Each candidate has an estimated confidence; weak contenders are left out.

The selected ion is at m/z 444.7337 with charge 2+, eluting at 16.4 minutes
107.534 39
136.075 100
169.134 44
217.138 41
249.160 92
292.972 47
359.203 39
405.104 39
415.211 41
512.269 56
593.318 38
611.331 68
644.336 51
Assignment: LMGIDSPR (good)
Calculated monoisotopic mass: 887.4535 Da
Precursor error: -0.7 ppm
Explained intensity: 19%
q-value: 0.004
From protein: 4-hydroxythreonine-4-phosphate dehydrogenase PdxA (pdxA, A0A4V1GLM2)
Protein's organism: Eubacterium maltosivorans
Measured neutral mass: 887.453 Da
Order taken from the database: L1-M2, G3-D5, S6-R8
Fragment matches: 217.138 -> a2, 359.203 -> y3, 644.336 -> y6

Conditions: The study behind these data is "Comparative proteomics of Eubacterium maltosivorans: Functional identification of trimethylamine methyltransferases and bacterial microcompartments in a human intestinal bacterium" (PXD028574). The sample was sourced from Eubacterium maltosivorans. Recorded for this sample: material: cells; medium: basal medium with 2.5 g/L peptone and 2.5 g/L yeast extract; time: late exponential phase. Digest: trypsin. The spectra come from Orbitrap Exploris 480, and fragmentation was by HCD.